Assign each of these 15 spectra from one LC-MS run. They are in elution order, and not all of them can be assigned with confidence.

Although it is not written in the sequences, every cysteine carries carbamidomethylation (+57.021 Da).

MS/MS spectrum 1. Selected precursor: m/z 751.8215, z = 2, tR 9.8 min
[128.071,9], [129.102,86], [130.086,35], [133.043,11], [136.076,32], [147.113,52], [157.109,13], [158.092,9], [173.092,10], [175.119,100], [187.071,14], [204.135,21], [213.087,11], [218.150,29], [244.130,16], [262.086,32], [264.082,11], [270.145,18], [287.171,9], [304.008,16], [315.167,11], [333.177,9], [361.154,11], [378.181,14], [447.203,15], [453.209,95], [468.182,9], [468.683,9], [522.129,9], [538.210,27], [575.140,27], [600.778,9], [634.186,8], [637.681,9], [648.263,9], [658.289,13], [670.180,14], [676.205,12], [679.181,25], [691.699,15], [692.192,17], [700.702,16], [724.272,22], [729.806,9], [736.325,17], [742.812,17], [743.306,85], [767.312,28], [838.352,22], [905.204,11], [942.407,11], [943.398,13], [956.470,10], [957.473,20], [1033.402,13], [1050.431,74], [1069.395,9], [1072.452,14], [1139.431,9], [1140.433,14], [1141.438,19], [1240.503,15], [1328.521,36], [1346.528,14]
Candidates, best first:
  RYTCGEAPDYDR - 90%
Identified fragments: 175.119 (y1), 453.209 (y3), 736.325 (y6), 1346.528 (y11), 767.312 (b6), 838.352 (b7), 1050.431 (b9), 1328.521 (b11), 157.109 (y1-H2O), 158.092 (y1-NH3), 648.263 (y5-NH3), 1033.402 (b9-NH3), 742.812 (prec-H2O^2+), 743.306 (prec-NH3^2+), 133.043 (immonium C(cam)), 136.076 (immonium Y)

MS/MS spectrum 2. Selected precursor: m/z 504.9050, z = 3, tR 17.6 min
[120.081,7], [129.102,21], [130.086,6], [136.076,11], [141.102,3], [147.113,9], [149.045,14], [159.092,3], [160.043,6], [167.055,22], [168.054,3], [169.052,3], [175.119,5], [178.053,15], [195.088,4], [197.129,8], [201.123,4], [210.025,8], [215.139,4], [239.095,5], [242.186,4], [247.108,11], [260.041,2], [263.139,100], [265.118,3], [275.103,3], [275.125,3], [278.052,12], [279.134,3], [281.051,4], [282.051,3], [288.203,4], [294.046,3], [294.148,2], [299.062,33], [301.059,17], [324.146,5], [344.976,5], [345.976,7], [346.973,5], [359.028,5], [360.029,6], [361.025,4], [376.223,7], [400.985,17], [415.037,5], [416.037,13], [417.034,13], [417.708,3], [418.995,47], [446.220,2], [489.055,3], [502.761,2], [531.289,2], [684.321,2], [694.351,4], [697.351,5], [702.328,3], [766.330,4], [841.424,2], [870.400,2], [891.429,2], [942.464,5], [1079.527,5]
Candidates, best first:
  EYDTLGHSAFTSGK - 90%
Identified fragments: 147.113 (y1), 697.351 (y7), 417.708 (y8^2+), 891.429 (y9), 446.220 (y9^2+), 502.761 (y10^2+), 129.102 (y1-H2O), 130.086 (y1-NH3), 275.103 (b2-H2O), 265.118 (a2), 120.081 (immonium F), 136.076 (immonium Y)

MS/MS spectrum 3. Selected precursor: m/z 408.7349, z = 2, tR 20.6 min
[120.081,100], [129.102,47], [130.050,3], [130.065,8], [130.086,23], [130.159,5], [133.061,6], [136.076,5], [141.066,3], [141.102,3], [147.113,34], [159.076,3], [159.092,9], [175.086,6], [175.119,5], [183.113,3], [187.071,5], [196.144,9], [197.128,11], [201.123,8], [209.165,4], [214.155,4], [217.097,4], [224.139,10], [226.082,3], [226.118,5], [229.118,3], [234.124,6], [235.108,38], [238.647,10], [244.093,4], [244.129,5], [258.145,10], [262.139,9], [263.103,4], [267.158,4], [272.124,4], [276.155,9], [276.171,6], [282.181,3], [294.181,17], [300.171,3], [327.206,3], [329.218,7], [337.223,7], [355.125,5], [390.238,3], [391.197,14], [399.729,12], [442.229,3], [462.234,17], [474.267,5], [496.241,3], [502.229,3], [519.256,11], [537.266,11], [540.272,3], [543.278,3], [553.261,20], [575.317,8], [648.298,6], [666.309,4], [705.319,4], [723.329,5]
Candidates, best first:
  QILASER - 45%
  QLLASER - 45%
Identified fragments (top candidate): 175.119 (y1), 391.197 (y3), 462.234 (y4), 575.317 (y5), 224.139 (b2-H2O), 337.223 (b3-H2O), 214.155 (a2), 399.729 (prec-H2O^2+)

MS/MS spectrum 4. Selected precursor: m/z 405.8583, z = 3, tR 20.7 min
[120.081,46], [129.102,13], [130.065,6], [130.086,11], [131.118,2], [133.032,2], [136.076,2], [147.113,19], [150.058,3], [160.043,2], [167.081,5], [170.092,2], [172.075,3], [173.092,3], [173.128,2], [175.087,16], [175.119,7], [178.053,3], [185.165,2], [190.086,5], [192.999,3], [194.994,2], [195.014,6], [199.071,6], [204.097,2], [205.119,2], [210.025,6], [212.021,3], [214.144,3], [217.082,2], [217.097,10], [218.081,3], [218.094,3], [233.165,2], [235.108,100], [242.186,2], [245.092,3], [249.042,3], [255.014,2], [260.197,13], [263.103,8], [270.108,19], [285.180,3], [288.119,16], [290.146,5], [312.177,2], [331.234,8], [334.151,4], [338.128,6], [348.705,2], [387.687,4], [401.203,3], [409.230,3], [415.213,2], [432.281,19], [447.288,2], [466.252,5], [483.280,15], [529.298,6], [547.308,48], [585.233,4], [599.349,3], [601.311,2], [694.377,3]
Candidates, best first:
  QMLDDFGPHR - 90%
Identified fragments: 175.119 (y1), 312.177 (y2), 409.230 (y3), 205.119 (y3^2+), 466.252 (y4), 585.233 (b5-H2O), 120.081 (immonium F)

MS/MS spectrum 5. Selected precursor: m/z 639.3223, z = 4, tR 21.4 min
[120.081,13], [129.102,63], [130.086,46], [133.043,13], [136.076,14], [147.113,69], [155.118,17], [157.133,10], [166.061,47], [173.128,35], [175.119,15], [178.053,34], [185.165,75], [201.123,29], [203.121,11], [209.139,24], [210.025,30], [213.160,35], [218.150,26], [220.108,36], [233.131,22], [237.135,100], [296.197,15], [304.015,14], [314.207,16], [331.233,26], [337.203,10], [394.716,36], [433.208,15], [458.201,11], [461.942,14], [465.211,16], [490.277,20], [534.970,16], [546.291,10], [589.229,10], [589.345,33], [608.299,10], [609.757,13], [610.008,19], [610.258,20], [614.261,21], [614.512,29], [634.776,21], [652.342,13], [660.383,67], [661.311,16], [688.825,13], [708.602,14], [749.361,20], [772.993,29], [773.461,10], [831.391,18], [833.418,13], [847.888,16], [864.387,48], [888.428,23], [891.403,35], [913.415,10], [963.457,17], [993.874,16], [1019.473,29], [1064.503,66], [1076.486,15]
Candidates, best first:
  RVYAVAISGSTHHVYTCGSGYIR - 90%
Identified fragments: 175.119 (y1), 652.342 (y6), 913.415 (y8), 1076.486 (y9), 847.888 (y15^2+), 891.403 (y16^2+), 490.277 (b4), 589.345 (b5), 660.383 (b6), 773.461 (b7), 120.081 (b2-NH3^2+), 133.043 (immonium C(cam)), 136.076 (immonium Y)
Probable second peptide in the scan: VITVDGNICTGK, charge 2, m/z 638.84; its peaks: 147.113 (y1), 213.160 (b2), 314.207 (b3), 465.211 (y4), 749.361 (y7), 864.387 (y8), 963.457 (y9), 1064.503 (y10)

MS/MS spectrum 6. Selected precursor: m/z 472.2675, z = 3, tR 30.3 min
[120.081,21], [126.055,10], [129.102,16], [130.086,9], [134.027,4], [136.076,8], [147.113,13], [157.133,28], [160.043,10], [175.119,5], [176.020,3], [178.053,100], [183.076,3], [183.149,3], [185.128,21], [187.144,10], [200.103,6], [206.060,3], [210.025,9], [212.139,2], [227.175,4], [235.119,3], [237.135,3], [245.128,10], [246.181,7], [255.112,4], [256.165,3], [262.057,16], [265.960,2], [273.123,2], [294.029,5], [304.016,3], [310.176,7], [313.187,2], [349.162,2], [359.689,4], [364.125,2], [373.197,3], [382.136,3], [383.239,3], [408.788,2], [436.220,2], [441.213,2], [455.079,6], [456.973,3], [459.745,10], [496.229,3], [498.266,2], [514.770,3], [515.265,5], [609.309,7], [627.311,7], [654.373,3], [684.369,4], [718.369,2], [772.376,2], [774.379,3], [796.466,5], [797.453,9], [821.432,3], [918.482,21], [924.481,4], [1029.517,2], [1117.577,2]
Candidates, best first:
  LALAQPHNFIYK - 99%
Identified fragments: 147.113 (y1), 310.176 (y2), 684.369 (y5), 821.432 (y6), 918.482 (y7), 459.745 (y7^2+), 1117.577 (y9), 373.197 (y9^3+), 185.128 (b2), 129.102 (y1-H2O), 130.086 (y1-NH3), 1029.517 (y8-NH3), 515.265 (y8-NH3^2+), 157.133 (a2), 256.165 (ALA internal), 313.187 (LAQ internal), 349.162 (PHN internal), 496.229 (PHNF internal), 609.309 (PHNFI internal), 772.376 (PHNFIY internal), 120.081 (immonium F), 136.076 (immonium Y)

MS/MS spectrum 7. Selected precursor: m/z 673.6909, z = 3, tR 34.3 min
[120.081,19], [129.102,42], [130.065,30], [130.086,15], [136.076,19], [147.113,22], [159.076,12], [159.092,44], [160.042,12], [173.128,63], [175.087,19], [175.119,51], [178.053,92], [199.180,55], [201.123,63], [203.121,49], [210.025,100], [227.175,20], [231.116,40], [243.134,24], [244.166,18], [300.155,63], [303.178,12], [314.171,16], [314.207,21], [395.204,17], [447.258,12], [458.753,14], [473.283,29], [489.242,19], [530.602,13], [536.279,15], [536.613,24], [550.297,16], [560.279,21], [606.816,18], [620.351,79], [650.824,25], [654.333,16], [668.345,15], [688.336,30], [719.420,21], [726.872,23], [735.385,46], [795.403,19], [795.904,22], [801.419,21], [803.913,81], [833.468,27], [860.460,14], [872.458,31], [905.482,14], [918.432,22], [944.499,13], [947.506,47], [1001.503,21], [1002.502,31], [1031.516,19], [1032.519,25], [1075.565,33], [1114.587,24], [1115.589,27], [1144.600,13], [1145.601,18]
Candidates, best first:
  ADIIHGSLHQNNVFALNR - 99%
Identified fragments: 175.119 (y1), 473.283 (y4), 620.351 (y5), 719.420 (y6), 833.468 (y7), 947.506 (y8), 1075.565 (y9), 606.816 (y10^2+), 735.385 (y13^2+), 803.913 (y14^2+), 860.460 (y15^2+), 300.155 (b3), 550.297 (b5), 944.499 (b9), 650.824 (b12^2+), 726.872 (y13-NH3^2+), 795.403 (y14-NH3^2+), 159.076 (a2), 395.204 (IHGS internal), 120.081 (immonium F), 795.904 (y14-NH3^2+ M+1)
Probable second peptide in the scan: TVIIEQSWGSPK, charge 2, m/z 672.86; its peaks: 147.113 (y1), 201.123 (b2), 244.166 (y2), 314.207 (b3), 918.432 (y8), 1031.516 (y9), 1144.600 (y10)

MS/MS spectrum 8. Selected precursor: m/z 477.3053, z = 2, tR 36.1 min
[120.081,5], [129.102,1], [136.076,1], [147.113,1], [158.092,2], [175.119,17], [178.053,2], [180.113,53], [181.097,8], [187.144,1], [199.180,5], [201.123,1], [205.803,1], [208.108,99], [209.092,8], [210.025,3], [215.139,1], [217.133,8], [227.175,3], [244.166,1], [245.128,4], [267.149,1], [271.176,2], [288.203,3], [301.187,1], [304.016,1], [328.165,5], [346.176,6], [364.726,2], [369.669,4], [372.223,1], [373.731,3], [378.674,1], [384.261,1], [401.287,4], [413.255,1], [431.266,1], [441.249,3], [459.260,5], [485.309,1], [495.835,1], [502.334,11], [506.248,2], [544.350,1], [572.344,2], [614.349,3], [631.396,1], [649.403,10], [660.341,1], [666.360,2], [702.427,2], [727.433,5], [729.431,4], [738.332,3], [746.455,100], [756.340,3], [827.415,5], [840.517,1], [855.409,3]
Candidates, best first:
  ILLLEAGPK - 90%
Identified fragments: 147.113 (y1), 244.166 (y2), 301.187 (y3), 372.223 (y4), 614.349 (y6), 727.433 (y7), 840.517 (y8), 227.175 (b2), 129.102 (y1-H2O), 199.180 (a2)

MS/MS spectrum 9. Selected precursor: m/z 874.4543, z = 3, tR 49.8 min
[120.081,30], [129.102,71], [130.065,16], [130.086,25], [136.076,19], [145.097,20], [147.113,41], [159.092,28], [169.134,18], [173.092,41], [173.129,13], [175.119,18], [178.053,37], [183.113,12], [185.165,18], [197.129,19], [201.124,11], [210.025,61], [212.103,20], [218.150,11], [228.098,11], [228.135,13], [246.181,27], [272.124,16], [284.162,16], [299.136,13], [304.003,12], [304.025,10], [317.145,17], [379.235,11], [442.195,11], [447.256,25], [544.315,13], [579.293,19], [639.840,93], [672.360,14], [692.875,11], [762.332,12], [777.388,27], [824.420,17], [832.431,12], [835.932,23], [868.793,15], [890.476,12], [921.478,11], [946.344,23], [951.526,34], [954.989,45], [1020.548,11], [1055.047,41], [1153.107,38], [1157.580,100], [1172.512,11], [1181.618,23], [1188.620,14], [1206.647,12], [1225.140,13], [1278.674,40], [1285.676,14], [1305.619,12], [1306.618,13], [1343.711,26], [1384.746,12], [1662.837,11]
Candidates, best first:
  ATGSPVSIFVYDVKPGAEEQTQVAK - 90%
Identified fragments: 147.113 (y1), 218.150 (y2), 1157.580 (y11), 579.293 (y11^2+), 1285.676 (y12), 1384.746 (y13), 692.875 (y13^2+), 1662.837 (y15), 954.989 (y17^2+), 1055.047 (y19^2+), 1153.107 (y21^2+), 1225.140 (y23^2+), 173.092 (b2), 317.145 (b4), 129.102 (y1-H2O), 130.086 (y1-NH3), 201.124 (y2-NH3), 212.103 (b3-H2O), 299.136 (b4-H2O), 145.097 (a2), 284.162 (SPV internal), 544.315 (PVSIF internal), 120.081 (immonium F), 136.076 (immonium Y)

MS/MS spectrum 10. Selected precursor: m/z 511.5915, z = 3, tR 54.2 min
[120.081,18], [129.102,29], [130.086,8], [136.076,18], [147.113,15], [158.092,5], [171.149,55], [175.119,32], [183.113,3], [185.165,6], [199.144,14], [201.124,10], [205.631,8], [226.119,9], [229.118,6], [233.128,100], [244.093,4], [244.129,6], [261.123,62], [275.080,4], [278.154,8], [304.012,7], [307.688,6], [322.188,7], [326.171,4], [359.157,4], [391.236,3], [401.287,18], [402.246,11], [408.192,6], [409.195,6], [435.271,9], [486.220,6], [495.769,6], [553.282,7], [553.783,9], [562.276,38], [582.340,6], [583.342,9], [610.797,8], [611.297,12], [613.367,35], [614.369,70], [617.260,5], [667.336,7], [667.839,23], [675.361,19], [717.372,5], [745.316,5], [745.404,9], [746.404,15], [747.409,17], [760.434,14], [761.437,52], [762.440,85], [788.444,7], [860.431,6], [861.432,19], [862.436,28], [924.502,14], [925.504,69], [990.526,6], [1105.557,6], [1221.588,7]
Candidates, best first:
  IEDAGMQLLCGGLR - 90%
Identified fragments: 175.119 (y1), 402.246 (y4), 562.276 (y5), 675.361 (y6), 788.444 (y7), 486.220 (b5), 617.260 (b6), 745.316 (b7), 158.092 (y1-NH3)
Probable second peptide in the scan: VVLDDKDYFLFR, charge 3, m/z 510.61; its peaks: 199.144 (b2), 322.188 (y2), 435.271 (y3), 582.340 (y4), 745.404 (y5), 860.431 (y6)

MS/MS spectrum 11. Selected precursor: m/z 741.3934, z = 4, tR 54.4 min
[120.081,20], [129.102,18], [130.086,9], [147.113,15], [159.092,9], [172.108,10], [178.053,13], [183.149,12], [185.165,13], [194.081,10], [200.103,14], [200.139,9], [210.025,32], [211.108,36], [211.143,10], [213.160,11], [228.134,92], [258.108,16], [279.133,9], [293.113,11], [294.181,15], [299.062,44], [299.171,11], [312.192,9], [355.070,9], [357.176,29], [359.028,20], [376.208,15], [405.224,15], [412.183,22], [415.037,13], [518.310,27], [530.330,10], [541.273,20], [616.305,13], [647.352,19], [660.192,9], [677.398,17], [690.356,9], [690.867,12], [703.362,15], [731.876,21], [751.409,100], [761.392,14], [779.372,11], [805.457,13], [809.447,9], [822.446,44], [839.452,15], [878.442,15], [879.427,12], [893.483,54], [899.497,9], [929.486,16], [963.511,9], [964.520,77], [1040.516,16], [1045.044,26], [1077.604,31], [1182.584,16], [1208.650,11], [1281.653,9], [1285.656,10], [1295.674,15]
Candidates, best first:
  VQEPAVHIPGQEPLTASMLAAAPLHEQK - 99%
Identified fragments: 147.113 (y1), 541.273 (y4), 751.409 (y6), 376.208 (y6^2+), 822.446 (y7), 893.483 (y8), 964.520 (y9), 1077.604 (y10), 1208.650 (y11), 1295.674 (y12), 839.452 (y16^2+), 1045.044 (y20^2+), 228.134 (b2), 357.176 (b3), 761.392 (b7), 1285.656 (b12), 129.102 (y1-H2O), 130.086 (y1-NH3), 211.108 (b2-NH3), 200.139 (a2), 183.149 (IP-CO internal), 211.143 (IP internal), 258.108 (QE internal), 294.181 (PLT-H2O internal), 312.192 (PLT internal), 405.224 (PAVH internal), 412.183 (PGQE internal), 518.310 (PAVHI internal)

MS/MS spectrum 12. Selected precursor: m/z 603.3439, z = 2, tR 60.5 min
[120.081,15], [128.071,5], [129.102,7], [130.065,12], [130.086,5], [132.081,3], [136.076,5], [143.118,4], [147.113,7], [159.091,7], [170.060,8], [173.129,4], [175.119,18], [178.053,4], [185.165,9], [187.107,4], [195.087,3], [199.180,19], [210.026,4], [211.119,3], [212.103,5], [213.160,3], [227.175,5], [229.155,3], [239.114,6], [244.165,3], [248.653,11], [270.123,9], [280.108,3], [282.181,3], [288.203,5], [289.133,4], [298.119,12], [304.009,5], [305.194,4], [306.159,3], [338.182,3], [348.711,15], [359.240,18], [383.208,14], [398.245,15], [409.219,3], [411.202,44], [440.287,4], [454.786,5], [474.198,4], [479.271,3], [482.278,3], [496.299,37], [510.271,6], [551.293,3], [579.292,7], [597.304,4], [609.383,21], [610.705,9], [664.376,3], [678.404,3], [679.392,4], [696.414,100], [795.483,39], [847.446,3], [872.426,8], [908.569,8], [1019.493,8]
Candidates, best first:
  [-17.0265]-QWLVSIHAIR - 99%
Identified fragments: 175.119 (y1), 288.203 (y2), 359.240 (y3), 496.299 (y4), 609.383 (y5), 305.194 (y5^2+), 696.414 (y6), 348.711 (y6^2+), 795.483 (y7), 398.245 (y7^2+), 908.569 (y8), 454.786 (y8^2+), 298.119 (b2), 411.202 (b3), 510.271 (b4), 597.304 (b5), 847.446 (b7), 479.271 (y4-NH3), 678.404 (y6-H2O), 679.392 (y6-NH3), 280.108 (b2-H2O), 579.292 (b5-H2O), 270.123 (a2), 383.208 (a3), 482.278 (a4), 185.165 (LV-CO internal), 187.107 (VS internal), 213.160 (LV internal), 338.182 (SIH internal), 409.219 (SIHA internal), 159.091 (immonium W)

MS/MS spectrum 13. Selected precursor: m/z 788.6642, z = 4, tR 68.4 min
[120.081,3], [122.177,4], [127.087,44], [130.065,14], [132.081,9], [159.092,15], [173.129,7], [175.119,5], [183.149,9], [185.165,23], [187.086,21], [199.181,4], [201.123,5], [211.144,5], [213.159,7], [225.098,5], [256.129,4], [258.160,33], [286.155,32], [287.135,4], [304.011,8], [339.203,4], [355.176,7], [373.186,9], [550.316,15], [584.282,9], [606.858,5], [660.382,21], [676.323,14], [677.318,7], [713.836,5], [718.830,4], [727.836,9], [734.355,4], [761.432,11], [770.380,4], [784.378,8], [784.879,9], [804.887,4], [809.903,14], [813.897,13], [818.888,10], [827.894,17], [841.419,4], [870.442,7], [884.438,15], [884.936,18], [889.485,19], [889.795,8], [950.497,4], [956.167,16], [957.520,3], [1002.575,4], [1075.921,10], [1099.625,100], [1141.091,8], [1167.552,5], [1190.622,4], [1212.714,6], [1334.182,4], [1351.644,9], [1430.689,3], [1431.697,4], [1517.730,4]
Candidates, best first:
  VWSLTGQVAEDRFPESHLPIQTPGAFLR - 90%
Identified fragments: 175.119 (y1), 660.382 (y6), 761.432 (y7), 889.485 (y8), 1002.575 (y9), 1099.625 (y10), 550.316 (y10^2+), 1212.714 (y11), 606.858 (y11^2+), 1141.091 (y20^2+), 1190.622 (y21^2+), 956.167 (y26^3+), 286.155 (b2), 373.186 (b3), 355.176 (b3-H2O), 258.160 (a2), 173.129 (SL-CO internal), 183.149 (LP-CO internal), 201.123 (SL internal), 211.144 (LP internal), 225.098 (SH internal), 256.129 (TPG internal), 287.135 (TGQ internal), 339.203 (PIQ internal), 120.081 (immonium F), 159.092 (immonium W)

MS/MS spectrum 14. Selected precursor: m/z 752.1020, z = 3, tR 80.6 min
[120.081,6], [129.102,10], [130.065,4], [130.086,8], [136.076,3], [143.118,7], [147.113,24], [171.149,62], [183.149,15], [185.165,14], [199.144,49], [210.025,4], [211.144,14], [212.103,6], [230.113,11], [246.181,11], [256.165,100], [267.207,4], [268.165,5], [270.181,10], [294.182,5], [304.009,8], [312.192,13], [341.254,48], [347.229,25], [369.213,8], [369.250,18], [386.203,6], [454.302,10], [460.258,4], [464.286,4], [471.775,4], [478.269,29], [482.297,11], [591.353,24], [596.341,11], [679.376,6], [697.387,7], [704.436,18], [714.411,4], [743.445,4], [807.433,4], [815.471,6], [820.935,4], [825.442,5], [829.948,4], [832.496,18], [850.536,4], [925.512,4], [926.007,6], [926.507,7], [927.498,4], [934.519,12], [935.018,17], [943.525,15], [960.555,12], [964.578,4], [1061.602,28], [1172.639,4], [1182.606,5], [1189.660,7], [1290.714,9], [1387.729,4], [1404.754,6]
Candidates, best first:
  VVGLPLTGLNTQTQQLLMTVK - 99%
Identified fragments: 147.113 (y1), 246.181 (y2), 347.229 (y3), 478.269 (y4), 591.353 (y5), 704.436 (y6), 832.496 (y7), 960.555 (y8), 1061.602 (y9), 1189.660 (y10), 1290.714 (y11), 1404.754 (y12), 943.525 (y17^2+), 199.144 (b2), 256.165 (b3), 369.250 (b4), 850.536 (b9), 964.578 (b10), 129.102 (y1-H2O), 130.086 (y1-NH3), 460.258 (y4-H2O), 815.471 (y7-NH3), 471.775 (y8-H2O^2+), 1172.639 (y10-NH3), 1387.729 (y12-NH3), 829.948 (y15-NH3^2+), 934.519 (y17-H2O^2+), 935.018 (y17-NH3^2+), 171.149 (a2), 341.254 (a4), 183.149 (LP-CO internal), 211.144 (LP internal), 212.103 (TQ-H2O internal), 230.113 (TQ internal), 268.165 (GLP internal), 270.181 (VGL internal), 294.182 (PLT-H2O internal), 312.192 (PLT internal), 369.213 (PLTG internal), 386.203 (TGLN internal), 482.297 (PLTGL internal), 596.341 (PLTGLN internal)

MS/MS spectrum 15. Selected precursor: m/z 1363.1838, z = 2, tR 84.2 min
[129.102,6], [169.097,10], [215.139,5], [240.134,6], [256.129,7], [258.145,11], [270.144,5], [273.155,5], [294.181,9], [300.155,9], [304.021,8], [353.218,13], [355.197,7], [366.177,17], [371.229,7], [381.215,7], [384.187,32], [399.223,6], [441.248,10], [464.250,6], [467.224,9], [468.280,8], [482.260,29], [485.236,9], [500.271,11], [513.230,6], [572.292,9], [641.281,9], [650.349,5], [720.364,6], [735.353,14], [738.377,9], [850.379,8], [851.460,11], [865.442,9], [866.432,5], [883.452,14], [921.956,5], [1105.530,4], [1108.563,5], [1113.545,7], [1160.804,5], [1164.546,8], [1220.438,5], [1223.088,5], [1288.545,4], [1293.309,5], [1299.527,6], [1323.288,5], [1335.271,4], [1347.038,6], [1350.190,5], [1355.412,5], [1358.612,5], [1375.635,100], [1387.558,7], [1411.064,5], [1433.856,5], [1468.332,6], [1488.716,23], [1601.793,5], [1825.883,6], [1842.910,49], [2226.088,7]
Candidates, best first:
  EIGVTPASQPGSIIPNSNLDYMFFK - 99%
Identified fragments: 294.181 (y2), 441.248 (y3), 572.292 (y4), 735.353 (y5), 850.379 (y6), 1164.546 (y9), 1375.635 (y11), 1488.716 (y12), 1601.793 (y13), 1842.910 (y16), 921.956 (y16^2+), 2226.088 (y20), 1113.545 (y20^2+), 300.155 (b3), 399.223 (b4), 500.271 (b5), 883.452 (b9), 129.102 (y1-H2O), 1358.612 (y11-NH3), 1825.883 (y16-NH3), 381.215 (b4-H2O), 482.260 (b5-H2O), 650.349 (b7-H2O), 865.442 (b9-H2O), 866.432 (b9-NH3), 215.139 (a2), 371.229 (a4), 169.097 (PA internal), 240.134 (GVT-H2O internal), 256.129 (PAS internal), 258.145 (GVT internal), 270.144 (TPA internal), 355.197 (GVTP internal), 384.187 (PASQ internal), 468.280 (PGSII internal)

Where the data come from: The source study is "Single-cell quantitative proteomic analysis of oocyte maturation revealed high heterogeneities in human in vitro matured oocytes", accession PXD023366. The specimen is from Homo sapiens. The sample: material: oocyte (single cell); time: metaphase II; treatment: in vivo maturation. The digesting enzyme was trypsin. Measured on Q Exactive HF (HCD).